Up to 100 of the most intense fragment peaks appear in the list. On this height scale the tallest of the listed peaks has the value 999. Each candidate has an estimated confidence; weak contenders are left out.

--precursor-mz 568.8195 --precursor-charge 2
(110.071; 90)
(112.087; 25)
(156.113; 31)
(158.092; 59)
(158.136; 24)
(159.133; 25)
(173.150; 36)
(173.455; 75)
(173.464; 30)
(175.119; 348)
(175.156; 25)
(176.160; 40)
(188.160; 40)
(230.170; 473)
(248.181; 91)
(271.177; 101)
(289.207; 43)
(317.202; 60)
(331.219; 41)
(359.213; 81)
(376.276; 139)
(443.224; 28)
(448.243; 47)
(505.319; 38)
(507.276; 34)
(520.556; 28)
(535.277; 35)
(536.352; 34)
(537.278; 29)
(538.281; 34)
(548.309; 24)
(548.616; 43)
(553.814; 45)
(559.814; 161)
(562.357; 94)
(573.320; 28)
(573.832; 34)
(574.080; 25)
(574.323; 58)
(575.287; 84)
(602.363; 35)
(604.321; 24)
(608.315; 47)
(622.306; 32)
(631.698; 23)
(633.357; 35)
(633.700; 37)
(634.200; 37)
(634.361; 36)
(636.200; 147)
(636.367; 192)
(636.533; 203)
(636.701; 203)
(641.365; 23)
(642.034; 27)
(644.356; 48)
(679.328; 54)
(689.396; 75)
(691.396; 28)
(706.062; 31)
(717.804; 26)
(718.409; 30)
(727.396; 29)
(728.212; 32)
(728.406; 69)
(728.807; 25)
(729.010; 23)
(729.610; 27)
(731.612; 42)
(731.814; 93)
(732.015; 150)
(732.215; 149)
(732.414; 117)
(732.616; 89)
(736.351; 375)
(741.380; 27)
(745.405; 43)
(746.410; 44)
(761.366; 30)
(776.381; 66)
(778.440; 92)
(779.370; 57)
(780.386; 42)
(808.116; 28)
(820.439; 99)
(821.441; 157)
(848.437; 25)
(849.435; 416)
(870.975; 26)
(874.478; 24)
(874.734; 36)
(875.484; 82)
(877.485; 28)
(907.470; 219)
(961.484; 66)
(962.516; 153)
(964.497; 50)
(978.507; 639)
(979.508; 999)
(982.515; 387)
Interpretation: (+229.16)-SMSSGGILR 0.99
Theoretical neutral mass: 1135.6222 Da
Intensity explained: 30%
Bond coverage: 8 of 8
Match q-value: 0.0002
From protein: Lipopolysaccharide-responsive and beige-like anchor protein (LRBA, P50851)
Protein positions: 1433-1441
Residues the ladder does not order: none
Labelled peaks: 112.087 immonium R-NH3 | 158.092 y1-NH3 | 175.119 y1 | 230.170 cleaved tag | 271.177 y2-NH3 | 289.207 a1 | 317.202 b1 | 448.243 b2 | 507.276 a3 | 535.277 b3 | 559.814 parent-H2O^2 | 602.363 y6 | 622.306 b4 | 679.328 b5 | 689.396 y7 | 736.351 b6 | 820.439 y8 | 821.441 a7 | 849.435 b7 | 962.516 b8
Likely interfering peptide: (+229.16)-AGAGSATLSM(+15.99)AYAGAR, 3+, precursor 567.29. Ions: 537.278 y5 | 573.320 b5 | 608.315 y6 | 644.356 b6 | 745.405 b7

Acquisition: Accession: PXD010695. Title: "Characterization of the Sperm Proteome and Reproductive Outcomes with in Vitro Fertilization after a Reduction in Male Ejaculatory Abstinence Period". Organism of origin: Homo sapiens. Experimental condition: material: sperm from semen; clinical group: normal. The enzyme used for digestion was trypsin. MS/MS on Orbitrap Fusion, fragmentation by HCD.